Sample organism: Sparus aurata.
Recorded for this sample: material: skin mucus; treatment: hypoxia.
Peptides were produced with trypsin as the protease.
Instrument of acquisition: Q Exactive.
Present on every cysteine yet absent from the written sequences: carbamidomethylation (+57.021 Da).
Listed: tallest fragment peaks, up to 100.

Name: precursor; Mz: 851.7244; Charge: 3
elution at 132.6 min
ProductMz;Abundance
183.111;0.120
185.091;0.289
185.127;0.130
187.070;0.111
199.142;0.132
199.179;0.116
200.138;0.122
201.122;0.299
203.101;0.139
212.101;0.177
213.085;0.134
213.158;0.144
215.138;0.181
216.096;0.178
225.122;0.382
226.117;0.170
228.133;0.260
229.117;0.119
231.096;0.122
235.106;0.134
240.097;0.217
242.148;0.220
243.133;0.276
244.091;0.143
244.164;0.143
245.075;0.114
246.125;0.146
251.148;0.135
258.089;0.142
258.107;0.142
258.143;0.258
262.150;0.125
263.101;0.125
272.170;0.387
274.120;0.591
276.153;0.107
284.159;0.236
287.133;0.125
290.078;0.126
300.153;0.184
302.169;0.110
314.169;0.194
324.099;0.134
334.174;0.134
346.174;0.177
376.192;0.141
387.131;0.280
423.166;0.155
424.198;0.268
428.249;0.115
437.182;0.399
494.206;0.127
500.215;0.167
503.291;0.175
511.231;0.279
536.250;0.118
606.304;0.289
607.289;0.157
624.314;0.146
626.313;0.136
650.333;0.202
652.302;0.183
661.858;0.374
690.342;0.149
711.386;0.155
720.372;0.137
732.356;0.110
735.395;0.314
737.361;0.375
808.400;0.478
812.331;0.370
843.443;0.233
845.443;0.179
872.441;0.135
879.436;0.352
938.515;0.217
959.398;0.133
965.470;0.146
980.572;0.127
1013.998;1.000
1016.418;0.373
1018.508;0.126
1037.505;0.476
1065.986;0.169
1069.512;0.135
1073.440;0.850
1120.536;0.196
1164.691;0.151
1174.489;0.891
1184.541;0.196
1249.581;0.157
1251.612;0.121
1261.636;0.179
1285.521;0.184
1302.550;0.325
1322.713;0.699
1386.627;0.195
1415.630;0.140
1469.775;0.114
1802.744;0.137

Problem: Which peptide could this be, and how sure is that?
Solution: [Acetyl]-MLHSLKPCELQTGGFCFENSR, 99%

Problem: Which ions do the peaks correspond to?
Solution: 216.10 is internal TGG, 262.15 is y2+, 287.13 is internal QTG, 376.19 is y3+, 387.13 is internal PCE, 424.20 is b3+, 500.22 is internal PCEL, 511.23 is b4+, 606.30 is b5-H2O+, 624.31 is b5+, 626.31 is b10++, 652.30 is y5+, 690.34 is b11++, 732.36 is b12-NH3++, 812.33 is y6+, 959.40 is y7+, 1016.42 is y8+, 1073.44 is y9+, 1174.49 is y10+, 1251.61 is b10+, 1285.52 is y11-NH3+, 1302.55 is y11+, 1415.63 is y12+